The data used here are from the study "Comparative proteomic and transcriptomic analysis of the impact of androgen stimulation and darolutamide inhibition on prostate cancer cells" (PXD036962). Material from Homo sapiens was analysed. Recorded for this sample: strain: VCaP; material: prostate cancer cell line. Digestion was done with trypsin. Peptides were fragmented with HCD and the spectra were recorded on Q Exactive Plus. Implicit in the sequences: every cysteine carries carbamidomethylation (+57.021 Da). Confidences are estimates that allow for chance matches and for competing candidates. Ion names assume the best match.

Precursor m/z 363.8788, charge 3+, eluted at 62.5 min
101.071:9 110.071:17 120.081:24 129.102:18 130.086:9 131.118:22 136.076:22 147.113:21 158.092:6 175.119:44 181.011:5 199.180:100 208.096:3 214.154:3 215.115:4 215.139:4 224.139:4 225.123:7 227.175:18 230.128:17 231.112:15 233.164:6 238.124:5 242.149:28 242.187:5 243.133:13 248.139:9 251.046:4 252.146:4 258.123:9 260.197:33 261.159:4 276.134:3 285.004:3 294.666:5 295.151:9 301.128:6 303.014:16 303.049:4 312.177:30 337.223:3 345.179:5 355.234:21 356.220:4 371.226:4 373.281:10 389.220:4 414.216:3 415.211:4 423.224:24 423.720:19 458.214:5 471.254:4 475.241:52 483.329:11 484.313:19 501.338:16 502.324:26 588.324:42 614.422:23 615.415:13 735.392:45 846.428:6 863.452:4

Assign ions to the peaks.
y1 +R (175.119); y2 +H (312.177); y3 +Y (475.241); y3++ (238.124); y4 +L (588.324); y4++ (294.666); y5 +F (735.392); y6 +Q (863.452); b2 +LL (227.175); b3 +Q (355.234); y1-NH3 (158.092); y2-NH3 (295.151); y3-NH3 (458.214); y6-NH3 (846.428); y6-NH3++ (423.720); b3-H2O (337.223); a2 (199.180); LQ-CO internal (214.154); FL-CO internal (233.164); LQ internal (242.149); QF-CO internal (248.139); FL internal (261.159); QF internal (276.134); YH internal (301.128); LQF internal (389.220); LYH internal (414.216); imm Q (101.071); imm H (110.071); imm F (120.081); imm Y (136.076)

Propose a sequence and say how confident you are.
LLQFLYHR
Confidence: confident, 99%
Other contenders: none